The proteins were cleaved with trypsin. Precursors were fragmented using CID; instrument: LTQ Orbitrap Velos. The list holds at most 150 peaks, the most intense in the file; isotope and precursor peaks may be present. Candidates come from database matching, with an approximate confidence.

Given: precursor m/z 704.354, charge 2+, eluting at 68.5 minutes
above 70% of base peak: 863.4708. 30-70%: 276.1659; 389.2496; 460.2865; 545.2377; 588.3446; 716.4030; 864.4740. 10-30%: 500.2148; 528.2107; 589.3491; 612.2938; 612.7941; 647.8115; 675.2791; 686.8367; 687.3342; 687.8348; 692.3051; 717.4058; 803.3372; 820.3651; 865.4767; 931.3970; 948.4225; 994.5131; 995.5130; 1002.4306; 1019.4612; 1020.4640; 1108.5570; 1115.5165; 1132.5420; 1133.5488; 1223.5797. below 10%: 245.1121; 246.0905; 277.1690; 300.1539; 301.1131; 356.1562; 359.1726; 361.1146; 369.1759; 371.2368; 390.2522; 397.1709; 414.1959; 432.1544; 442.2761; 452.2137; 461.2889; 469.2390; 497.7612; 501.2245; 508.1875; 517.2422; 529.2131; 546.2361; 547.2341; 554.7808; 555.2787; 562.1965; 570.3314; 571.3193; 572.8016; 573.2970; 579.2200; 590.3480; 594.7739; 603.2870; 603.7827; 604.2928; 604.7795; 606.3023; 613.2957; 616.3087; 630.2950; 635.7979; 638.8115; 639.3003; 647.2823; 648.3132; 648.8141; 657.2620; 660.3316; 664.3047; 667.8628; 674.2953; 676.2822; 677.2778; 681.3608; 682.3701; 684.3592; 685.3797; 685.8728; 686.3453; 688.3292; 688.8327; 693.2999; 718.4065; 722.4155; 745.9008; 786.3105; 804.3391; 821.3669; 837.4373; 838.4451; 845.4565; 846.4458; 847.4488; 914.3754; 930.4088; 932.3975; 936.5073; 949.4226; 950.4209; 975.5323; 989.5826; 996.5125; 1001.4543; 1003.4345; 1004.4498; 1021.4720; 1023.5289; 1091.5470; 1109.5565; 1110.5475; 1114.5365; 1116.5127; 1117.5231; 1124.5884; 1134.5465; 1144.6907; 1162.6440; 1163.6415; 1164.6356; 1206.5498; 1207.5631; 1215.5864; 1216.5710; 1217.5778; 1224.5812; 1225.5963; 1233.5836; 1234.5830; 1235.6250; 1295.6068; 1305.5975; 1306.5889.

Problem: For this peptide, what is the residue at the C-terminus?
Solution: It is arginine (R).

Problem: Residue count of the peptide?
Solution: Residues: 12.

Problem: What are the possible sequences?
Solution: IADNMFQQALTR (very strong)

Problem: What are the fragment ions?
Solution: 276.1659 [y2]; 389.2496 [y3]; 460.2865 [y4]; 588.3446 [y5]; 716.4030 [y6]; 863.4708 [y7]; 994.5131 [y8]; 497.7612 [y8++]; 1108.5570 [y9]; 554.7808 [y9++]; 1223.5797 [y10]; 612.2938 [y10++]; 647.8115 [y11++]; 300.1539 [b3]; 414.1959 [b4]; 545.2377 [b5]; 692.3051 [b6]; 820.3651 [b7]; 948.4225 [b8]; 1019.4612 [b9]; 1132.5420 [b10]; 1233.5836 [b11]; 371.2368 [y3-H2O]; 442.2761 [y4-H2O]; 570.3314 [y5-H2O]; 571.3193 [y5-NH3]; 845.4565 [y7-H2O]; 846.4458 [y7-NH3]; 1206.5498 [y10-NH3]; 603.2870 [y10-H2O++]; 603.7827 [y10-NH3++]; 638.8115 [y11-H2O++]; 639.3003 [y11-NH3++]; 397.1709 [b4-NH3]; 528.2107 [b5-NH3]; 674.2953 [b6-H2O]; 675.2791 [b6-NH3]; 803.3372 [b7-NH3]; 930.4088 [b8-H2O]; 931.3970 [b8-NH3]; 1001.4543 [b9-H2O]; 1002.4306 [b9-NH3]; 1114.5365 [b10-H2O]; 1115.5165 [b10-NH3]; 1215.5864 [b11-H2O]; 1216.5710 [b11-NH3]; 517.2422 [a5]; 246.0905 [int(NM)]; 301.1131 [int(ADN)]; 361.1146 [int(DNM)]; 432.1544 [int(ADNM)]; 508.1875 [int(DNMF)]; 277.1690 [y2 M+1]; 390.2522 [y3 M+1]; 461.2889 [y4 M+1]; 529.2131 [b5-NH3 M+1]; 546.2361 [b5 M+1]; 547.2341 [b5 M+2]; 555.2787 [y9++ M+1]; 589.3491 [y5 M+1]; 590.3480 [y5 M+2]; 612.7941 [y10++ M+1]; 613.2957 [y10++ M+2]; 648.3132 [y11++ M+1]; 648.8141 [y11++ M+2]; 676.2822 [b6-NH3 M+1]; 717.4058 [y6 M+1]; 718.4065 [y6 M+2]; 804.3391 [b7-NH3 M+1]; 821.3669 [b7 M+1]; 847.4488 [y7-NH3 M+1]; 864.4740 [y7 M+1]; 865.4767 [y7 M+2]; 932.3975 [b8-NH3 M+1]; 949.4226 [b8 M+1]; 950.4209 [b8 M+2]; 995.5130 [y8 M+1]; 996.5125 [y8 M+2]; 1003.4345 [b9-NH3 M+1]; 1020.4640 [b9 M+1]; 1021.4720 [b9 M+2]; 1109.5565 [y9 M+1]; 1116.5127 [b10-NH3 M+1]; 1117.5231 [b10-NH3 M+2]; 1133.5488 [b10 M+1]; 1134.5465 [b10 M+2]; 1207.5631 [y10-NH3 M+1]; 1217.5778 [b11-NH3 M+1]; 1224.5812 [y10 M+1]; 1234.5830 [b11 M+1]

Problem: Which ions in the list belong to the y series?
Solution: y2, y3, y4, y5, y6, y7, y8, y9, y10 and y11.

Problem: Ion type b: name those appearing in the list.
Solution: b3, b4, b5, b6, b7, b8, b9, b10 and b11.

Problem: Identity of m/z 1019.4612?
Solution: For m/z 1019.4612, the assignment is b9: the first 9 residues (IADNMFQQA), charge 1+.